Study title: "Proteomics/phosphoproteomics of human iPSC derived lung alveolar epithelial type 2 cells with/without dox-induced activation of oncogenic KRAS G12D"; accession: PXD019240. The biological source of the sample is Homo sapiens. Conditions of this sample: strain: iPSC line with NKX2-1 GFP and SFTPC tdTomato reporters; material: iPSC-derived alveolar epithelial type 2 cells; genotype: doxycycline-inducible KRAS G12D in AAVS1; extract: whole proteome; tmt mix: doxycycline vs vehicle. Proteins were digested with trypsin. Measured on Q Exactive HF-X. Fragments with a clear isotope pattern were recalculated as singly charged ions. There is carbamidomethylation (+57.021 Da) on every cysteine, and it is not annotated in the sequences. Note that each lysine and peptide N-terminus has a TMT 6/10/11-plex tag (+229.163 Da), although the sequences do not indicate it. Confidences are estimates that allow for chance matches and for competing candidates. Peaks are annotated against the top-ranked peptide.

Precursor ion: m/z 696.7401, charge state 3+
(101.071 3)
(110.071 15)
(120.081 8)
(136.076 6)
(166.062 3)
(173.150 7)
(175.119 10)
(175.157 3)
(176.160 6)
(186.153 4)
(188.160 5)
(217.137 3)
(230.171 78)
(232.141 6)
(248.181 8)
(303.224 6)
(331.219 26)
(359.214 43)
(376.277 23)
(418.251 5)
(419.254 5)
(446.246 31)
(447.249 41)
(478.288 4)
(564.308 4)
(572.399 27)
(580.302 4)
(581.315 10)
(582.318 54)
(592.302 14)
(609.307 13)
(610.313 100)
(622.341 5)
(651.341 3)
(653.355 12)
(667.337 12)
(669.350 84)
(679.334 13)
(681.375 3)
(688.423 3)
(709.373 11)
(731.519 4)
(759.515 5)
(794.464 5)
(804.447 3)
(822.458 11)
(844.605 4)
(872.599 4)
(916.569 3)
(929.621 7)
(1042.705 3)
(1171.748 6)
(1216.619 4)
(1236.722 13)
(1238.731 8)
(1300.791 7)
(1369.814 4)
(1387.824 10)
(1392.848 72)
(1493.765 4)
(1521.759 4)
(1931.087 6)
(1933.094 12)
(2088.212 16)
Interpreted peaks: {"101.071": "imm. Q", "175.119": "y1", "230.171": "intact tag", "232.141": "y2", "303.224": "a1", "331.219": "b1", "580.302": "y10++", "731.519": "a3", "759.515": "b3", "844.605": "a4", "872.599": "b4", "929.621": "b5", "1042.705": "b6", "1171.748": "b7", "1216.619": "y11", "1300.791": "b8", "1369.814": "b9-H2O", "1387.824": "b9", "2088.212": "precursor"}
Best match: TKALGLEESLVQEGR
Estimated confidence: high, 90%
Theoretical neutral mass: 2087.1992 Da
Precursor mass error: -0.4 ppm
Intensity explained: 22%
Source protein: Microtubule-associated protein 1A (MAP1A, P78559)
Location: 1618-1632
Organism: Homo sapiens
Observed mass: 2087.198 Da